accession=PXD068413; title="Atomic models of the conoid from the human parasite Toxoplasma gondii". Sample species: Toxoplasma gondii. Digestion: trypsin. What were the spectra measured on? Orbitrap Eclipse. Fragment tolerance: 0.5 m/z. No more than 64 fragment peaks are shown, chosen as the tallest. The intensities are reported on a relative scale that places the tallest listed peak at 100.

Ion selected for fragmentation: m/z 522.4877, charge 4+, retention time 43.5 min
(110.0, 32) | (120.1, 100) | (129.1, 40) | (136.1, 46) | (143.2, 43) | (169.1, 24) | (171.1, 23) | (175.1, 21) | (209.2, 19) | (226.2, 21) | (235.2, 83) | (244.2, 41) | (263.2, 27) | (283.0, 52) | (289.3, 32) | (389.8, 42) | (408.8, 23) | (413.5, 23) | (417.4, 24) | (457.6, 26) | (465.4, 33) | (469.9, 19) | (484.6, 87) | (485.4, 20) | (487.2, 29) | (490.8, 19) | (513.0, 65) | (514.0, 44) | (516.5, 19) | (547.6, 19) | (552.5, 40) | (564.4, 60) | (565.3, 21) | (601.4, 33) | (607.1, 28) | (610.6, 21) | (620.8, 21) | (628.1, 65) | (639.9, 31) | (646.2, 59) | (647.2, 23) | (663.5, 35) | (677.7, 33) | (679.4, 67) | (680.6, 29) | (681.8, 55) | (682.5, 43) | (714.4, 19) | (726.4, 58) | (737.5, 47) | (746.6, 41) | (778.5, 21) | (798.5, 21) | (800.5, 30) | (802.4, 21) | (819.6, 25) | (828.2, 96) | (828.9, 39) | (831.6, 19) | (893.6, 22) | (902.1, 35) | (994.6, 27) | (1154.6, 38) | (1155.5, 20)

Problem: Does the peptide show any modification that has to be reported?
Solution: Yes (carbamidomethylation on C9).

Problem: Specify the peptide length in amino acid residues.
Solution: Number of residues: 17.

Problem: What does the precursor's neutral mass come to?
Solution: The expression (m/z − 1.00728) × 4 evaluates to 2085.922 Da.

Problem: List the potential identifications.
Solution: VADFYEAHC[Carbamidomethyl]TDVDFKNR (0.99)

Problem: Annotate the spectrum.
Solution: y1 at 175.1; y2 at 289.3; y3 at 417.4; y3²⁺ at 209.2; y4 at 564.4; y4²⁺ at 283.0; y5 at 679.4; y6 at 778.5; y7 at 893.6; y9 at 1154.6; y10²⁺ at 646.2; y11²⁺ at 681.8; y12²⁺ at 746.6; y13²⁺ at 828.2; y13³⁺ at 552.5; y14³⁺ at 601.4; y15³⁺ at 639.9; y16³⁺ at 663.5; b2 at 171.1; b9²⁺ at 547.6; a2 at 143.2; y8 or y16²⁺ at 994.6; imm H at 110.0; imm F at 120.1; imm Y at 136.1; y4 isotope at 565.3; y5 isotope at 680.6; y9 isotope at 1155.5

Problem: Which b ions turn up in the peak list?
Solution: b2 and b9.